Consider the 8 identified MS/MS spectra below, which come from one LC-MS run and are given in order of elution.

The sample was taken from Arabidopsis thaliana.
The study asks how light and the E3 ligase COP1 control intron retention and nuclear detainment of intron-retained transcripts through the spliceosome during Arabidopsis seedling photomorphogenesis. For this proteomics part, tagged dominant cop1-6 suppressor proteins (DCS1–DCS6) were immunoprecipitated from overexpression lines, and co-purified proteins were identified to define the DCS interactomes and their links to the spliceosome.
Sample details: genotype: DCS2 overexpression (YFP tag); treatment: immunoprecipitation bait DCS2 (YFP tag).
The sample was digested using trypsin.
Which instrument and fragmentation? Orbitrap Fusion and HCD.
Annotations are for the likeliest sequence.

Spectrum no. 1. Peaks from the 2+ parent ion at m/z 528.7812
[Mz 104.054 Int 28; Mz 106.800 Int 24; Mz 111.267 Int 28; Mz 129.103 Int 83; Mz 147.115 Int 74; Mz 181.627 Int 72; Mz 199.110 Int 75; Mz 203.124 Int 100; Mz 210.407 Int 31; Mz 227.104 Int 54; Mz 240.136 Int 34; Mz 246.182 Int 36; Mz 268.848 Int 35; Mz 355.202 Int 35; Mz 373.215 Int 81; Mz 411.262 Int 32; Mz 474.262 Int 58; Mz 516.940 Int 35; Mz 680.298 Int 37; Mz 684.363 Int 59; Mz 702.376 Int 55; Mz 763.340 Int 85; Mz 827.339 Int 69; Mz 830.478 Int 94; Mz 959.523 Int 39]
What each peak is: y1 at 147.115; y3 at 373.215; y4 at 474.262; y6 at 702.376; y7 at 830.478; y8 at 959.523; b2 at 227.104; b3 at 355.202; b6 at 684.363; y1-H2O at 129.103; a2 at 199.110
Top hit: PEKEVTPEK 0.99

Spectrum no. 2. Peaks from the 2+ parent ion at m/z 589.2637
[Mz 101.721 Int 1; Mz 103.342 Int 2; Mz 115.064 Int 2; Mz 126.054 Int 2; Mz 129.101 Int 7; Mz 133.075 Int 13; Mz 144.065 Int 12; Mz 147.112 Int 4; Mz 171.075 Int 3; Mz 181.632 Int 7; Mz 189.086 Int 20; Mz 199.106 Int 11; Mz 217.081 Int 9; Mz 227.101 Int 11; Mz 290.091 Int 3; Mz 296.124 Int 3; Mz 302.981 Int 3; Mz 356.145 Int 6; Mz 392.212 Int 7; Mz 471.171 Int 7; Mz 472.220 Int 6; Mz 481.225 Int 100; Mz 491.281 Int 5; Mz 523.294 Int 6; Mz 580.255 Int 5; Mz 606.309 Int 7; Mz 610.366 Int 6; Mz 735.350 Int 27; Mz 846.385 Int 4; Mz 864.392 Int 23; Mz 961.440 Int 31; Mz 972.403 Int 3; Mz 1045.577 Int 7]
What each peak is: y1 at 147.112; y4 at 392.212; y5 at 491.281; y6 at 606.309; y7 at 735.350; y8 at 864.392; y9 at 961.440; y9++ at 481.225; b2 at 217.081; y1-H2O at 129.101; y8-H2O at 846.385; y9-H2O++ at 472.220; b3-H2O at 296.124; a2 at 189.086; precursor-H2O++ at 580.255; internal TP at 199.106; internal PE at 227.101; internal PEE at 356.145; internal PEED at 471.171
Top hit: DTPEEDVSSAK 0.99

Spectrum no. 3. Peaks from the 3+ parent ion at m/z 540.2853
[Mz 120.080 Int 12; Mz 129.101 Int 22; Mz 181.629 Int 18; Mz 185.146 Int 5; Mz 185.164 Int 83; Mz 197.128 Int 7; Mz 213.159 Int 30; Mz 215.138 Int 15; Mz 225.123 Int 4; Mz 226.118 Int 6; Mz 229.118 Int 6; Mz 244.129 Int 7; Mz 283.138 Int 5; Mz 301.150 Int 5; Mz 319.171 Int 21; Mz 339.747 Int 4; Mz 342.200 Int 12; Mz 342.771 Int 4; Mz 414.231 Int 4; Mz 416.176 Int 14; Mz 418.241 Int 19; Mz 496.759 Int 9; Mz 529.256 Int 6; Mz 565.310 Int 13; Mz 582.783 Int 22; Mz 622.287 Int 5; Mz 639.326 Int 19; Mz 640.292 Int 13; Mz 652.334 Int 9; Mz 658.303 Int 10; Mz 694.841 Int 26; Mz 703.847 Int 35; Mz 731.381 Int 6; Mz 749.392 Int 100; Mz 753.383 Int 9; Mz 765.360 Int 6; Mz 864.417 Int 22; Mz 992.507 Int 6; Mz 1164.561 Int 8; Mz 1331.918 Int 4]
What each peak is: y3 at 319.171; y4 at 418.241; y5 at 565.310; y6 at 652.334; y7 at 749.392; y8 at 864.417; y9 at 992.507; y9++ at 496.759; y11 at 1164.561; y11++ at 582.783; y12++ at 639.326; y13++ at 703.847; y14++ at 753.383; b2 at 213.159; b3 at 342.200; y7-H2O at 731.381; y13-H2O++ at 694.841; a2 at 185.164; internal VE at 229.118; internal DK at 244.129; internal GDK at 301.150; internal IGDK at 414.231; internal GDKD at 416.176; Imm-F at 120.080
Top hit: LVEIGDKDPSFVGSR 0.99

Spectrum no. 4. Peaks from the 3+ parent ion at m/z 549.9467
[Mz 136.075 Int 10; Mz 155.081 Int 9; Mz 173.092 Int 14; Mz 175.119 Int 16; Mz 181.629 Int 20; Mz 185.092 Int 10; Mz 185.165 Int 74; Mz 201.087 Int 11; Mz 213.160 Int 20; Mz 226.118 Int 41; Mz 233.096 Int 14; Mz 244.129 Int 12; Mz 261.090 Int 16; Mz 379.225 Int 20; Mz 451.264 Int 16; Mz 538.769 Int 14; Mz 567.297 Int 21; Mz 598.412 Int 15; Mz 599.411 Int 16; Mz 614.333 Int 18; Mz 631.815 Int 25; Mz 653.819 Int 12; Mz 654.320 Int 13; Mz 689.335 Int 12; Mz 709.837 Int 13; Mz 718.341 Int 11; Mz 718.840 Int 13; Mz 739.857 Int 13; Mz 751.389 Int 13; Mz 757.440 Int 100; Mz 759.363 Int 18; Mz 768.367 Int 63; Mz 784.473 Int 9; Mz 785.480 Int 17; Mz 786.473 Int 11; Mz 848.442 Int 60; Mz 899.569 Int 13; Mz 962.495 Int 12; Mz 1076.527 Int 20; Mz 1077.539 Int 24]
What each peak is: y1 at 175.119; y3 at 451.264; y4 at 614.333; y5 at 751.389; y6 at 848.442; y7 at 962.495; y8 at 1076.527; y8++ at 538.769; y10++ at 653.819; y11++ at 718.341; b2 at 213.160; y11-NH3++ at 709.837; a2 at 185.165; Imm-Y at 136.075; y10++ isotope at 654.320; y11++ isotope at 718.840; y8 isotope at 1077.539
Top hit: VLEMVNNPHYLYR 0.99

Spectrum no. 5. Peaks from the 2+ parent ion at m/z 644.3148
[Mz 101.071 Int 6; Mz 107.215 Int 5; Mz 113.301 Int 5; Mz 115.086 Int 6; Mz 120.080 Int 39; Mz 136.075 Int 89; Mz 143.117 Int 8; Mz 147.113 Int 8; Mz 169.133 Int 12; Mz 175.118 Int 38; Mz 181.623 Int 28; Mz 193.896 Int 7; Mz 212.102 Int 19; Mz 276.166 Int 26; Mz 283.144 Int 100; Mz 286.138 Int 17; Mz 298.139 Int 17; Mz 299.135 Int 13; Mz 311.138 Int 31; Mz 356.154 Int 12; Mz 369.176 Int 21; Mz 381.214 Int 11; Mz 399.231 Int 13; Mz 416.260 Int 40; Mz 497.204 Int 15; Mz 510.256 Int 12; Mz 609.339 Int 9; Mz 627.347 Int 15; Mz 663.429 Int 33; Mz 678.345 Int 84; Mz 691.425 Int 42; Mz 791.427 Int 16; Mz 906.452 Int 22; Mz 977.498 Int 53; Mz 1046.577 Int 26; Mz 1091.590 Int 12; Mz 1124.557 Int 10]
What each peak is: y1 at 147.113; y3 at 381.214; y4 at 510.256; y6 at 678.345; y7 at 791.427; y8 at 906.452; y9 at 977.498; y10 at 1124.557; b2 at 311.138; b4 at 497.204; a2 at 283.144; internal PAE at 298.139; internal PAEA at 369.176; Imm-F at 120.080; Imm-Y at 136.075
Top hit: YFADIPAEAYK 0.99

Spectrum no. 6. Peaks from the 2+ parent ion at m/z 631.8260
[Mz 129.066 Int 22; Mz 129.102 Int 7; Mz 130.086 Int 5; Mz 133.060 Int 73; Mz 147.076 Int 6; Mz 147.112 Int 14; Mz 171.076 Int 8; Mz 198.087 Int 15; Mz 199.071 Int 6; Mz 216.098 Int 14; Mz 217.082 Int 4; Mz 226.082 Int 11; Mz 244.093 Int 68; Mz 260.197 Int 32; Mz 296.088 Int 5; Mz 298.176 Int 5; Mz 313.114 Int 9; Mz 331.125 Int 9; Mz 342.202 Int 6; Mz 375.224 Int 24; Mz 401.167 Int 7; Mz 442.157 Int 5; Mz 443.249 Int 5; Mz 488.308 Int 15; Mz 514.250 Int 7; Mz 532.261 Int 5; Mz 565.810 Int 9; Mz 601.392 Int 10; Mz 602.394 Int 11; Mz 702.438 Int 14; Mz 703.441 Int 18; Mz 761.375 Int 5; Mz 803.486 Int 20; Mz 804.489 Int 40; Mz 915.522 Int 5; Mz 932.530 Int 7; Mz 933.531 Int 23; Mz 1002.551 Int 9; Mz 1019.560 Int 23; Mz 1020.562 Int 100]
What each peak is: y1 at 147.112; y2 at 260.197; y3 at 375.224; y4 at 488.308; y5 at 601.392; y6 at 702.438; y7 at 803.486; y8 at 932.530; y9 at 1019.560; b2 at 244.093; b3 at 331.125; y1-H2O at 129.102; y1-NH3 at 130.086; b2-H2O at 226.082; b3-H2O at 313.114; b4-H2O at 442.157; a2 at 216.098; internal SE-H2O at 199.071; internal SE at 217.082; internal LLD at 342.202; internal TLLD at 443.249
Top hit: N(deam)QSETTLLDLK 0.90; else NQ(deam)SETTLLDLK 0.10
Positional isomers that this scan does not fully resolve.

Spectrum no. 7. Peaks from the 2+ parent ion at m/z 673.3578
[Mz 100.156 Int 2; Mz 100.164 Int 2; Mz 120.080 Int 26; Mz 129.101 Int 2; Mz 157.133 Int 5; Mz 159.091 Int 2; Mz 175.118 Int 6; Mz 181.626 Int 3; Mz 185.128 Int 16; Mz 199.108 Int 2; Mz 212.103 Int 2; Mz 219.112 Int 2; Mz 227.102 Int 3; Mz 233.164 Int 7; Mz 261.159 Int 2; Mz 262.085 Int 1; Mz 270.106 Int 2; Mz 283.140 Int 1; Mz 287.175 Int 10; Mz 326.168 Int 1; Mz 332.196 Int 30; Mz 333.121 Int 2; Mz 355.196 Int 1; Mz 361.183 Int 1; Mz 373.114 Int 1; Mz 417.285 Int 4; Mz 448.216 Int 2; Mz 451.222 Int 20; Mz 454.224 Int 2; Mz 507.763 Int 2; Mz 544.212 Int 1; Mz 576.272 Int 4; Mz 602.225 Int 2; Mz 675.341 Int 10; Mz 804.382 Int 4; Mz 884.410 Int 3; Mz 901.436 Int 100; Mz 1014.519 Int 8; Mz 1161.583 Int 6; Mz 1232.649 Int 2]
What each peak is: y1 at 175.118; y3 at 361.183; y4 at 448.216; y5 at 576.272; y6 at 675.341; y7 at 804.382; y8 at 901.436; y8++ at 451.222; y9 at 1014.519; y9++ at 507.763; y10 at 1161.583; b2 at 185.128; b3 at 332.196; y8-NH3 at 884.410; a2 at 157.133; internal PE-CO at 199.108; internal AF at 219.112; internal PE at 227.102; internal FL-CO at 233.164; internal FL at 261.159; internal PEV at 326.168; Imm-F at 120.080
Top hit: LAFLPEVQSADR 0.99

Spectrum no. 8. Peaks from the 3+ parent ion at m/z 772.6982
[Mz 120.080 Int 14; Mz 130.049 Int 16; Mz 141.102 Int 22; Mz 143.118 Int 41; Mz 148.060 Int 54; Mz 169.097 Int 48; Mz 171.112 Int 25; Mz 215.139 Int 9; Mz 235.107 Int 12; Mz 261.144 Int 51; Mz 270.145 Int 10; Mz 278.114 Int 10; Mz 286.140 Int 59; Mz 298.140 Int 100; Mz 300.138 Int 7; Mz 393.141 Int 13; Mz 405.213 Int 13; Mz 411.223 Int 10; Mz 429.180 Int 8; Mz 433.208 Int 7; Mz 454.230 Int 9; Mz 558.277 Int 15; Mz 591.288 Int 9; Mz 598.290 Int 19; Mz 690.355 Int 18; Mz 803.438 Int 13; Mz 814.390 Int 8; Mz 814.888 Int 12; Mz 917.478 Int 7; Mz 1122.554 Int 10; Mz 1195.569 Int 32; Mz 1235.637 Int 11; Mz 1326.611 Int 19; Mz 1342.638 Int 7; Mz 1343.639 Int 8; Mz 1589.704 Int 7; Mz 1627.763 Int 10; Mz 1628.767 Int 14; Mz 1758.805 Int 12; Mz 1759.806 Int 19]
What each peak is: y1 at 148.060; y2 at 261.144; y5 at 558.277; b2 at 171.112; b3 at 286.140; b4 at 433.208; b10 at 1122.554; b11 at 1235.637; b14 at 1627.763; b14++ at 814.390; b15 at 1758.805; y1-H2O at 130.049; a2 at 143.118; a4 at 405.213; internal PA-CO at 141.102; internal PA at 169.097; internal NY at 278.114; internal PAE at 298.140; internal MPA at 300.138; internal NYD at 393.141; internal PAEI at 411.223; internal MPAE at 429.180; internal PDIQ at 454.230; internal PDIQH at 591.288; internal PDIQHV at 690.355; Imm-F at 120.080; b14++ isotope at 814.888; b14 isotope at 1628.767; b15 isotope at 1759.806
Top hit: GLDFPDIQHVINYDMPAEIE 0.90